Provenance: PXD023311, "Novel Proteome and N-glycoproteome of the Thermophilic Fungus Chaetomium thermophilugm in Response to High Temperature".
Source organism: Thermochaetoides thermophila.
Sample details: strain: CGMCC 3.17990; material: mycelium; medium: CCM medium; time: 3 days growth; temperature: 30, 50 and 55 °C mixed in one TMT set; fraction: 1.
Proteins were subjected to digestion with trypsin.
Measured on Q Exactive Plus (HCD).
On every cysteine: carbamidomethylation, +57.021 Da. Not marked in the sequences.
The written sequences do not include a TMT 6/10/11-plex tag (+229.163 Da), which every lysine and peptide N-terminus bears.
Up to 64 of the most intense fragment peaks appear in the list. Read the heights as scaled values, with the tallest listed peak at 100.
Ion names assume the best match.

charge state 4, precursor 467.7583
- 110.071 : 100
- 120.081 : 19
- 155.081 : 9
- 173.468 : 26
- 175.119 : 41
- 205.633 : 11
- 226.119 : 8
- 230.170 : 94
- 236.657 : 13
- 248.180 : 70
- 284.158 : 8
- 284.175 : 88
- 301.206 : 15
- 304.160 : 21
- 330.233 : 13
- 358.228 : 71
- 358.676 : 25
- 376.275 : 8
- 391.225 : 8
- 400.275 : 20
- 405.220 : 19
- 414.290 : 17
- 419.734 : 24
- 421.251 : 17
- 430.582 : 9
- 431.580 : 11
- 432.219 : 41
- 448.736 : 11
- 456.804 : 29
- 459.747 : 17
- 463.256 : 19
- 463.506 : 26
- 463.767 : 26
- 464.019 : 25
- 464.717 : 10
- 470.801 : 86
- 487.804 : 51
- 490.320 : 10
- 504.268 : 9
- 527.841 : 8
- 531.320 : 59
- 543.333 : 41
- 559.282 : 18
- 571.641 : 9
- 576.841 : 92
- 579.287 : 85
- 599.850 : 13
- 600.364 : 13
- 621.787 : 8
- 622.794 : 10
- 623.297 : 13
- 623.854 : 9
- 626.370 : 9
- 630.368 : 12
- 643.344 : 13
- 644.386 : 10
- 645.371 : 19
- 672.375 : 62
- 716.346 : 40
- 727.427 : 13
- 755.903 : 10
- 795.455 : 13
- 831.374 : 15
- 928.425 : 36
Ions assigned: y1 = 175.12, y2 = 304.16, y3 = 432.22, y4 = 579.29, y5 = 716.35, y5(2+) = 358.68, y6 = 831.37, y7 = 928.43, y7(2+) = 464.72, y8(2+) = 643.34, y10(2+) = 755.90, y10(3+) = 504.27, b1 = 358.23, b4(2+) = 470.80, b6(2+) = 576.84, b7(2+) = 645.37, b7(3+) = 430.58, a1 = 330.23, p-H2O(4+) = 463.26, p-NH3(4+) = 463.51, PQ internal = 226.12, PQKPD internal = 795.46, H immonium = 110.07, F immonium = 120.08, intact tag = 230.17
Proposed sequence: QPQKPDHFQER (confidence 99%)
Calculated mass: 1867.0106 Da; Error: -3.5 ppm; Share of listed intensity explained: 52%; Bond coverage: 9 of 10; Measured neutral mass: 1867.004 Da; Residues the ladder does not order: P2-Q3